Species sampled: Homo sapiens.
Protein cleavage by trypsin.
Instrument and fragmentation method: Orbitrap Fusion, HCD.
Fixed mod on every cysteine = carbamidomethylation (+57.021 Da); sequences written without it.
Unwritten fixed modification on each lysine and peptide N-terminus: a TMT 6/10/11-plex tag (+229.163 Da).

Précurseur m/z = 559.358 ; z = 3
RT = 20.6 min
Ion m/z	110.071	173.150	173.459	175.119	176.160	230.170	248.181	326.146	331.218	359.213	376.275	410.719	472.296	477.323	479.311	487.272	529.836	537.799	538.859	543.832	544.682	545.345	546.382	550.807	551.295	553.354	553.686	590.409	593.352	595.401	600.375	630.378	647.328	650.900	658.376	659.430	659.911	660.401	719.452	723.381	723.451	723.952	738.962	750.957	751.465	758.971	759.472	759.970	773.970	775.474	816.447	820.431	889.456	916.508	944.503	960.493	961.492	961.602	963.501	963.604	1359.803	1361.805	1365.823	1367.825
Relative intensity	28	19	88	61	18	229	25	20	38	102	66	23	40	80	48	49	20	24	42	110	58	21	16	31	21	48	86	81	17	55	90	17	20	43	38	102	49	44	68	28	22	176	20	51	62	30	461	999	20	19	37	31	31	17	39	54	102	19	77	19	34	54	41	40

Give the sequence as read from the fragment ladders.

Precursor record: m/z 559.358 | charge 3+ | neutral mass 1675.052 Da.

y ions read from the C-terminal end; the starting point is water plus a proton (19.018):
y1 376.275: +357.257 = K(+229.16)
y2 477.323: +101.048 = T
y3 590.409: +113.086 = L/I
y4 719.452: +129.043 = E
End of the y ladder to MH+: 956.61 = a gap, not read here

b series, N-terminal end first, starting from the mass of a proton (1.007):
b1 359.213: +358.206 = E with the terminal +229.16
b2 487.272: +128.059 = Q

Given the precursor mass, the b ion at 487.272 and the y ion at 719.452 break bonds that are 470.34 apart: a gap (could be K(+229.16) + L/I, in either order)

Putting the steps together: EQ<gap 470.34>ELTK. This is not a full sequence. Any L could be I.

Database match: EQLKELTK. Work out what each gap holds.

LK(tmt) accounts for the 470.34 gap (calc. 470.342).
Its calculated mass is 1675.049 Da, and the precursor gives 1675.052.

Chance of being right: 0.99
Peak labels:
230.17: intact tag
331.22: a1
359.21: b1
376.28: y1
477.32: y2
479.31: b4^2
487.27: b2
538.86: y5^2
543.83: b5^2
553.35: prec-H2O^3
553.69: prec-NH3^3
590.41: y3
595.40: y6^2
600.38: b6^2
650.90: b7^2
659.43: y7^2
719.45: y4